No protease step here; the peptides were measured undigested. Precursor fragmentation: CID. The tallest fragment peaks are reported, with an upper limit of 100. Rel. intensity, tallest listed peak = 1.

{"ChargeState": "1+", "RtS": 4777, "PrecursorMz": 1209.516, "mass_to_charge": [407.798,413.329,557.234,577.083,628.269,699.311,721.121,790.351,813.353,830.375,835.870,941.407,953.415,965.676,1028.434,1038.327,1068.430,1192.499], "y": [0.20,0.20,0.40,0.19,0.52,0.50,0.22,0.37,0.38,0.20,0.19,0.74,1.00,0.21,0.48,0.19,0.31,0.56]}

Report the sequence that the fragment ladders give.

The 1+ precursor at m/z 1209.516 corresponds to a neutral mass of 1208.509 Da.

y series, C-terminal residue first, counted from water plus a proton (19.018):
y? 790.351: +771.333 = residues left unassigned
y? 953.415: +163.064 = Y
y? 1068.430: +115.015 = D
Step from the last y ion to MH+: 141.09 = V with the terminal +42.01

Stepping through the b ions from the N-terminus, beginning from a proton (1.007):
b? 557.234: +556.227 = residues left unassigned
b? 628.269: +71.035 = A
b? 699.311: +71.042 = A
b? 813.353: +114.042 = N
b? 941.407: +128.054 = Q
b? 1028.434: +87.027 = S
Remainder from the last b ion to MH+ minus water: 163.07 = Y

Given the precursor mass, the b ion at 557.234 and the y ion at 790.351 break bonds that are 137.06 apart: H

matched_peptide = (ac)-VDYHAANQSY; calculated_mass = 1208.510 Da.

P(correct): 99%
Ion assignments: 557.23 b_4, 628.27 b_5, 699.31 b_6, 790.35 y_7, 813.35 b_7, 941.41 b_8, 953.42 y_8, 1028.43 b_9, 1068.43 y_9, 1192.50 parent-NH3